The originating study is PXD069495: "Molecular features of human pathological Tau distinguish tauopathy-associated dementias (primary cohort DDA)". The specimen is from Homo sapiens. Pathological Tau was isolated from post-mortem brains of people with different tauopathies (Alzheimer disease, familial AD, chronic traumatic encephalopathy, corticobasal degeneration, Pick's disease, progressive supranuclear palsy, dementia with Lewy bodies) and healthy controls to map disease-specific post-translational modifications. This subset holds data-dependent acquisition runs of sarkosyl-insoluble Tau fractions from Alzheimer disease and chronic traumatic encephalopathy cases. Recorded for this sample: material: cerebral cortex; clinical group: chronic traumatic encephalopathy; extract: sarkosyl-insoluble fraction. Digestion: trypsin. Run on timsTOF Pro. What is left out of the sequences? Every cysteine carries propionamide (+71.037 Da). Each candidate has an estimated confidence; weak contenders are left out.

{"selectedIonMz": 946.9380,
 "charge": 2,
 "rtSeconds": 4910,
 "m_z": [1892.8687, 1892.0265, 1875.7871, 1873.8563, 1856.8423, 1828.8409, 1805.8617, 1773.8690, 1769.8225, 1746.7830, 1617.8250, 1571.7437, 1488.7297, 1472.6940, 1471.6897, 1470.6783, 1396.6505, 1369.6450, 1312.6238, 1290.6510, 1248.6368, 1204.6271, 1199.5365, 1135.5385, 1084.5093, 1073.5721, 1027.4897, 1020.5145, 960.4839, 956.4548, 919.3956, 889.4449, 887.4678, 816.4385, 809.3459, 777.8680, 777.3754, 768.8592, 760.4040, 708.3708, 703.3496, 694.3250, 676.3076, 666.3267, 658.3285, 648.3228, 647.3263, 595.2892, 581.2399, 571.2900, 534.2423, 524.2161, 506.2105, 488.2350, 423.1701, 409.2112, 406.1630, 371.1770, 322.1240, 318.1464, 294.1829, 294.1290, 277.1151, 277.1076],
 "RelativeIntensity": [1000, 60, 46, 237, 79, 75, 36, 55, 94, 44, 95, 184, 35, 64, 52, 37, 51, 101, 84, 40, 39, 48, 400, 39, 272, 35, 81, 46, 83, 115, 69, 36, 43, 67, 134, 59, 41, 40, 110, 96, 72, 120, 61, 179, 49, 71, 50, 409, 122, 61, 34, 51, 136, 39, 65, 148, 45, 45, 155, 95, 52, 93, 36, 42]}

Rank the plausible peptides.
FCTTGIDGAM(ox)TIWDFK (firm, 99%)

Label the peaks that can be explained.
a2	294.1290
y2	294.1829
b2	322.1240
y3	409.2112
b3	423.1701
b4-H2O	506.2105
b4	524.2161
y9-NH3++	534.2423
b5	581.2399
y4	595.2892
a6	666.3267
b6-H2O	676.3076
b6	694.3250
y5	708.3708
y14-H2O++	777.3754
y14-NH3++	777.8680
b7	809.3459
b9-H2O	919.3956
y7	956.4548
y9-CH4SO	1020.5145
y8	1027.4897
y9	1084.5093
y10-CH4SO	1135.5385
y10	1199.5365
y11	1312.6238
y12	1369.6450
y13	1470.6783
y13 M+1	1471.6897
y13 M+2	1472.6940
y14	1571.7437
Likely also present: FEETGQELAELLEEEK, charge 2, m/z 947.44; its peaks: b3 406.1630, y5 647.3263, y6 760.4040, y8 960.4839, y9 1073.5721